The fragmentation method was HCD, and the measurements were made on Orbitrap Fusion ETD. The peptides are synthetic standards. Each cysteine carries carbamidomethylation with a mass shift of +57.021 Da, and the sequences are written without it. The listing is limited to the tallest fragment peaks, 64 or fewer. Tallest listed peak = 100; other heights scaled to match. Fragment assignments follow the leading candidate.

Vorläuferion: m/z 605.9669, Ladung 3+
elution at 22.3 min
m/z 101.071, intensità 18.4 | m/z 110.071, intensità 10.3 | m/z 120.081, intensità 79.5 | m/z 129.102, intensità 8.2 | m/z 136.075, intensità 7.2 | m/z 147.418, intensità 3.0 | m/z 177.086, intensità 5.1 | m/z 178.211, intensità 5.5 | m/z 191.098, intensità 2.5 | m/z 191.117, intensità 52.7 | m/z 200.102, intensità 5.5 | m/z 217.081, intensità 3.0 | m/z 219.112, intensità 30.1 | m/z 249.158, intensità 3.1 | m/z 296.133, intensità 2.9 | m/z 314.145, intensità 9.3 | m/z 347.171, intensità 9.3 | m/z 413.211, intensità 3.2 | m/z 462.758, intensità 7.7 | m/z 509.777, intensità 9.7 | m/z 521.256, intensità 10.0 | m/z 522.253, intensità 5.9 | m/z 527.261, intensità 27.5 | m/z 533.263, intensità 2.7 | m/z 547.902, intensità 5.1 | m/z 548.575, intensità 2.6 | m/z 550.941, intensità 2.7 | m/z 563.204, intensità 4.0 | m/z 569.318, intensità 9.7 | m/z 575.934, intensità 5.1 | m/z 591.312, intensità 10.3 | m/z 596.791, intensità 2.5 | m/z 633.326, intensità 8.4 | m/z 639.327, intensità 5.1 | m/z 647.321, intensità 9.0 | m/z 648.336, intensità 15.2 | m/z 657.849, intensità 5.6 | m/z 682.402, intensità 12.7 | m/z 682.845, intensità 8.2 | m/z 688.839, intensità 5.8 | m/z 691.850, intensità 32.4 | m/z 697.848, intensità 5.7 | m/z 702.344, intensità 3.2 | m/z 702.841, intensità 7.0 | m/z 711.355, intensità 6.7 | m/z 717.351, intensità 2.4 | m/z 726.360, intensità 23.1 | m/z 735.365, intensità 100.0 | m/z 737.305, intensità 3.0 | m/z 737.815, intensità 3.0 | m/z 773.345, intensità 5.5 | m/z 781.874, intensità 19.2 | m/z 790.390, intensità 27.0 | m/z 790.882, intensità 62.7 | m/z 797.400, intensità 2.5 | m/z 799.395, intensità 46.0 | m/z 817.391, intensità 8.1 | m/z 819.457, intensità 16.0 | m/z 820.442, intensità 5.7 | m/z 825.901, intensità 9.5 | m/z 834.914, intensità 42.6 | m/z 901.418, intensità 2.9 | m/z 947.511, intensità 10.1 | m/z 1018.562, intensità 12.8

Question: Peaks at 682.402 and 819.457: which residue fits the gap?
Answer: The observed gap, 137.055, agrees with the residue mass of histidine (H), 137.059.

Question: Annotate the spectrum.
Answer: 177.086 [y2 +TG], 314.145 [y3 +H], 413.211 [y4 +V], 569.318 [y5 +R], 682.402 [y6 +L], 819.457 [y7 +H], 947.511 [y8 +Q], 1018.562 [y9 +A], 509.777 [y9 2+], 591.312 [y10 2+ +Y], 648.336 [y11 2+ +N], 691.850 [y12 2+ +S], 735.365 [y13 2+ +S], 799.395 [y14 2+ +Q], 533.263 [y14 3+], 834.914 [y15 2+ +A], 219.112 [b2 +FA], 347.171 [b3 +Q], 702.344 [b12 2+], 296.133 [y3-H2O], 639.327 [y11-H2O 2+], 682.845 [y12-H2O 2+], 726.360 [y13-H2O 2+], 790.390 [y14-H2O 2+], 790.882 [y14-NH3 2+], 825.901 [y15-H2O 2+], 191.117 [a2], 200.102 [int. AQ], 101.071 [Q immonium], 110.071 [H immonium], 120.081 [F immonium], 136.075 [Y immonium]

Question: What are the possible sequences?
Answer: FAQSSNYAQHLRVHTG (prob. 99%)